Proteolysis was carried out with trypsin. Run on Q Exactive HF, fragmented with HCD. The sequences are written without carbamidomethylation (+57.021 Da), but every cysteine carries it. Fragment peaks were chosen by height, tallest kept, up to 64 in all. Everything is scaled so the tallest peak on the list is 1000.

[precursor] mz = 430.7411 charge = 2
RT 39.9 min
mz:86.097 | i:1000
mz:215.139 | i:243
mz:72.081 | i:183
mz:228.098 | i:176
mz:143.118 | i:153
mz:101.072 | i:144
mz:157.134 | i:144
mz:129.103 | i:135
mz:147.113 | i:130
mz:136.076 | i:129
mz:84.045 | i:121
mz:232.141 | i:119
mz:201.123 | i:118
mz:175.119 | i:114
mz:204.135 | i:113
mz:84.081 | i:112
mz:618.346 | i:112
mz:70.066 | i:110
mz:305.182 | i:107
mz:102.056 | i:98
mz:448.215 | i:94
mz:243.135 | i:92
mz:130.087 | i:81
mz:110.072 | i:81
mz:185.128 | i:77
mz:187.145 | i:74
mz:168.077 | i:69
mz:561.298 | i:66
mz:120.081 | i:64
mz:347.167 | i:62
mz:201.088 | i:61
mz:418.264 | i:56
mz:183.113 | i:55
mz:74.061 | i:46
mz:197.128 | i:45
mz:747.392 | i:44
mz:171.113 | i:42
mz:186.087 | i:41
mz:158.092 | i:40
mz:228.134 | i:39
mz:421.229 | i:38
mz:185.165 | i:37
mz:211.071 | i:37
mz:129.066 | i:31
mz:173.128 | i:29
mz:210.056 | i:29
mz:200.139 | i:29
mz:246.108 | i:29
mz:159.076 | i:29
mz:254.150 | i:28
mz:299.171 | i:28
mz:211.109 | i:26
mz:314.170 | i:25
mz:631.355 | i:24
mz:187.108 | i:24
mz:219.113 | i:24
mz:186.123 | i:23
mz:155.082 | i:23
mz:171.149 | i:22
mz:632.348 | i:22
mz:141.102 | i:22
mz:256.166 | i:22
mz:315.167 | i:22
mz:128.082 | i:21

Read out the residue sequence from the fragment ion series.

Precursor record: m/z 430.7411 | charge 2+ | neutral mass 859.468 Da.

We read the y series from the C-terminus, starting from water plus a proton (19.018):
y1 147.113: +128.095 = K
y2 204.135: +57.022 = G
y3 305.182: +101.047 = T
y4 418.264: +113.082 = L/I
y6 618.346: +200.082 = a gap consistent with A + E
y7 747.392: +129.046 = E
Gap from the last y ion to MH+: 113.08 = L/I

b ladder (N-terminus first), start = proton (1.007):
b2 243.135: +242.128 = a gap consistent with E + L/I, or K + N
b3 314.170: +71.035 = A

b 314.170 plus y 418.264 differs from the neutral mass plus two protons by 129.05 = E

The spectrum is assigned to LEAELTGK, calculated mass 859.465 Da. The ladders do not distinguish L from I.

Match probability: 99%
Labelled peaks: 147.113: y1 | 204.135: y2 | 305.182: y3 | 418.264: y4 | 618.346: y6 | 747.392: y7 | 243.135: b2 | 314.170: b3 | 129.103: y1-H2O | 130.087: y1-NH3 | 186.123: y2-H2O | 187.108: y2-NH3 | 201.123: y4-NH3++ | 215.139: a2 | 74.061: imm(T) | 84.045: imm(E-H2O) | 84.081: imm(K-NH3) | 86.097: imm(L/I) | 102.056: imm(E)